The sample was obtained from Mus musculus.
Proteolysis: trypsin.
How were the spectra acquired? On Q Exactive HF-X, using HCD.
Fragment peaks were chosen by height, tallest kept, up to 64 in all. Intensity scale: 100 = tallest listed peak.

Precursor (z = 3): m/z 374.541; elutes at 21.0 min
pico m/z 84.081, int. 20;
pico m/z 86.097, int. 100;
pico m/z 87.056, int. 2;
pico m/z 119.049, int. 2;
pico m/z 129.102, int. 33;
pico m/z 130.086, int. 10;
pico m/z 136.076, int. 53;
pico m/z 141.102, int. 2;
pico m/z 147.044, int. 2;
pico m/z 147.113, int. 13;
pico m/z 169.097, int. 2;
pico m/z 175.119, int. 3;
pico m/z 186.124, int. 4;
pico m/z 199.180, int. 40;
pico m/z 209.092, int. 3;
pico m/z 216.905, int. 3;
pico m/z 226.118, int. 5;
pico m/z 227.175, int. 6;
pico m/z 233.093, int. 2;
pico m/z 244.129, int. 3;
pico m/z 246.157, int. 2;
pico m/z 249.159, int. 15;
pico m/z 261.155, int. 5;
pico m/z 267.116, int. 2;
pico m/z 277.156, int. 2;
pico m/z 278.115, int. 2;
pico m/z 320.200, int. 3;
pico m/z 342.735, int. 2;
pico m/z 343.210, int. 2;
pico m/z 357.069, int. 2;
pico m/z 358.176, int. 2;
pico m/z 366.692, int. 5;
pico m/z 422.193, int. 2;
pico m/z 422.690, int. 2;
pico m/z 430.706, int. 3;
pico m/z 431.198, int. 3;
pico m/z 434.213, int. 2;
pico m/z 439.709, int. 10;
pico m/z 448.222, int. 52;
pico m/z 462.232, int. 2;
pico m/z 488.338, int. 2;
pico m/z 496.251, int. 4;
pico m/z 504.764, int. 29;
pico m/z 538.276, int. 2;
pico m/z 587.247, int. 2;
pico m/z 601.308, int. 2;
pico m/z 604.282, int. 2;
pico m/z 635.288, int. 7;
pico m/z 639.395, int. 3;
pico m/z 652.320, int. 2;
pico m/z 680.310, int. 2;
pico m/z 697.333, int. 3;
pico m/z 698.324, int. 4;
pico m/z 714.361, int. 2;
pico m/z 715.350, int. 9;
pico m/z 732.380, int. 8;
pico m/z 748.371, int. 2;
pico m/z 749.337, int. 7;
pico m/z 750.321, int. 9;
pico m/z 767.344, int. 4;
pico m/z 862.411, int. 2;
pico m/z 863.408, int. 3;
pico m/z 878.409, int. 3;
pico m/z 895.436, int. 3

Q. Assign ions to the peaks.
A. y(1) +K (147.113) | y(2) +N (261.155) | y(4) +SN (462.232) | y(6) +NR (732.380) | y(6)++ (366.692) | y(7) +Y (895.436) | y(7)++ (448.222) | y(8)++ +L (504.764) | b(2) +LL (227.175) | y(1)-H2O (129.102) | y(1)-NH3 (130.086) | y(2)-NH3 (244.129) | y(3)-NH3 (358.176) | y(5)-NH3 (601.308) | y(6)-H2O (714.361) | y(6)-NH3 (715.350) | y(7)-NH3 (878.409) | y(7)-NH3++ (439.709) | y(8)-NH3++ (496.251) | a(2) (199.180) | LY-CO internal (249.159) | LY internal (277.156) | YN internal (278.115) | YNR internal (434.213) | imm. K-NH3 (84.081) | imm. L/I (86.097) | imm. N (87.056) | imm. Y (136.076)

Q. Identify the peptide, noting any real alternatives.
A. LLYNRSNNK [0.99]

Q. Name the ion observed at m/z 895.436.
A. m/z 895.436, ion y(7), the last 7 residues (YNRSNNK), charge 1+.

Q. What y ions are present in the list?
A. y1, y2, y4, y6, y7 and y8.